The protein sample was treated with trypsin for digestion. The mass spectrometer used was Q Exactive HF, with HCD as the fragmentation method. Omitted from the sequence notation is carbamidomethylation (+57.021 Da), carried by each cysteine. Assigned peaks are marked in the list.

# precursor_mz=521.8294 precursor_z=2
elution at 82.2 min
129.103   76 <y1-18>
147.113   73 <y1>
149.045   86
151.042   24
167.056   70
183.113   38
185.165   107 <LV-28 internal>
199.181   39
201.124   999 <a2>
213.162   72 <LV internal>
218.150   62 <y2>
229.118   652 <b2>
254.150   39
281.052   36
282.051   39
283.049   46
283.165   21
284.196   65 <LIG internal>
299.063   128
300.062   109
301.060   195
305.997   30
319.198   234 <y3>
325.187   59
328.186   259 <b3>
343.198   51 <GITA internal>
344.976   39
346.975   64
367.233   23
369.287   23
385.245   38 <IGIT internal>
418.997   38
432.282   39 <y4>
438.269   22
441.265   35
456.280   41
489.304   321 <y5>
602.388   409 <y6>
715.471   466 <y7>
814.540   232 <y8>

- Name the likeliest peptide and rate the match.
  DLVLIGITAK
Conf.: 99%

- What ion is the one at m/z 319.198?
  Identity of m/z 319.198: y3 - the last 3 residues (TAK), charge 1+.

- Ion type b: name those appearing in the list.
  b2 and b3.